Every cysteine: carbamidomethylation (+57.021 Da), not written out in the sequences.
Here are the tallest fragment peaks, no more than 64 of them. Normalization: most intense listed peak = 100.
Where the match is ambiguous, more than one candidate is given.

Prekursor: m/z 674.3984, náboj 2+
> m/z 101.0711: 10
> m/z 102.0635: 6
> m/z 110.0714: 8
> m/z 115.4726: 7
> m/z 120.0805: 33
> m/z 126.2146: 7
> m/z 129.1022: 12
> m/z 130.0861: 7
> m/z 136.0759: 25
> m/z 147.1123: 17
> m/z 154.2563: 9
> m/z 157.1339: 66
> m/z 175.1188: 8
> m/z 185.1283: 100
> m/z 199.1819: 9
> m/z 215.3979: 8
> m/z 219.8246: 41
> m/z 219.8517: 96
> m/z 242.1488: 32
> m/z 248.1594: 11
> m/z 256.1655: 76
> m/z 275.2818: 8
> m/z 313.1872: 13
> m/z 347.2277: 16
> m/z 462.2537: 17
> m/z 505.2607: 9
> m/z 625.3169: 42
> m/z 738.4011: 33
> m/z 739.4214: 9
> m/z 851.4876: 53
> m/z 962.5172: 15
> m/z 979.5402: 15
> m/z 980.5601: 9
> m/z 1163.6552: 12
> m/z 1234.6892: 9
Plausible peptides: {"IAALQLLYDVTK": "99%"}
Mods: none
Molecular formula: C63H106N14O18
Theoretical neutral mass: 1346.7810 Da
Precursor error: +1.0 ppm
Backbone bonds with an ion: 11 of 11
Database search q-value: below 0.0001
Source protein: MMS19 nucleotide excision repair protein (Mms19, Q95U54)
Position in protein: 900-911
Neutral mass: 1346.782 Da
What each peak is: 101.0711 = Q immonium, 129.1022 = y1-H2O, 130.0861 = y1-NH3, 136.0759 = Y immonium, 147.1123 = y1, 157.1339 = a2, 185.1283 = b2, 242.1488 = int(LQ), 248.1594 = y2, 256.1655 = b3, 313.1872 = int(ALQ), 347.2277 = y3, 462.2537 = y4, 505.2607 = int(LLYD), 625.3169 = y5, 738.4011 = y6, 851.4876 = y7, 962.5172 = y8-NH3, 979.5402 = y8, 1163.6552 = y10, 1234.6892 = y11

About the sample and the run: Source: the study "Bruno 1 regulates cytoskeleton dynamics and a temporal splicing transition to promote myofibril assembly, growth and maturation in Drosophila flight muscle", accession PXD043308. In terms of species, the sample is from Drosophila melanogaster. Sample details: material: flight muscle. The digestion used trypsin. Fragmentation: HCD; instrument: Q Exactive HF.